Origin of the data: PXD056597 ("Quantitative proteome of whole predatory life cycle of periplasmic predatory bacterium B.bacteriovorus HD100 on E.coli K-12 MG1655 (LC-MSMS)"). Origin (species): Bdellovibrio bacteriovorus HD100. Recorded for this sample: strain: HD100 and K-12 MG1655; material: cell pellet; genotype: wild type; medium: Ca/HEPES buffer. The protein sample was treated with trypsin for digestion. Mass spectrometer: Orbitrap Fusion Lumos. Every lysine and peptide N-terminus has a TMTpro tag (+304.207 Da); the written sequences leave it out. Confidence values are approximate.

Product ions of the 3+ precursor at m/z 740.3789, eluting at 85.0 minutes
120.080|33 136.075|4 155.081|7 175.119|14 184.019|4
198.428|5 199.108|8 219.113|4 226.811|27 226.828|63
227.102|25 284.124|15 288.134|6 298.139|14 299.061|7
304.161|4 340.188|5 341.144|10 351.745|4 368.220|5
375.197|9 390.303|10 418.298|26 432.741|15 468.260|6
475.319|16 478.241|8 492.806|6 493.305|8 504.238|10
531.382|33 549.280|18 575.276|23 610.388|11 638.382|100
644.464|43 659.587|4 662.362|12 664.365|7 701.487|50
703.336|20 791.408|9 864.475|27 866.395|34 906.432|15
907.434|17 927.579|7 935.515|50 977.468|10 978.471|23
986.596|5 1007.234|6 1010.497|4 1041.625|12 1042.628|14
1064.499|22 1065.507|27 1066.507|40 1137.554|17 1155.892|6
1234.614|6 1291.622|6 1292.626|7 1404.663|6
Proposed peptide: IGYPEAFASLYQAEAER
Confidence: almost certain, 99%
Lower-ranked matches: -
PTMs: only the fixed ones
Chemical formula: C95[13C]7H152N22[15N]2O31
Theoretical neutral mass: 2218.1231 Da
Precursor mass error: -3.7 ppm
Intensity explained: 47%
Cleavages seen: 14 of 16
From protein: Putative soluble lytic transglycosylase (mltE, Q6MNV6)
Location: 558-574
Organism: Bdellovibrio bacteriovorus
Measured neutral mass: 2218.115 Da
Residues the ladder does not order: P4-E5, S9-L10
Labelled peaks: 175.119 is y1; 304.161 is y2; 375.197 is y3; 504.238 is y4; 575.276 is y5; 703.336 is y6; 866.395 is y7; 1066.507 is y9; 1137.554 is y10; 418.298 is b1; 475.319 is b2; 638.382 is b3; 864.475 is b5; 935.515 is b6; 390.303 is a1; 610.388 is a3; 199.108 is int(PE-CO); 219.113 is int(AF); 227.102 is int(PE); 298.139 is int(PEA); 120.080 is immonium F; 136.075 is immonium Y
Probable second peptide in the scan: LLIGPEGGLSADEIAMTAR (3+, m/z 740.07): 478.241 is y4; 531.382 is b2; 549.280 is y5; 644.464 is b3; 662.362 is y6; 701.487 is b4; 791.408 is y7; 906.432 is y8; 927.579 is b6; 977.468 is y9; 1041.625 is b8; 1064.499 is y10; 1234.614 is y12; 1291.622 is y13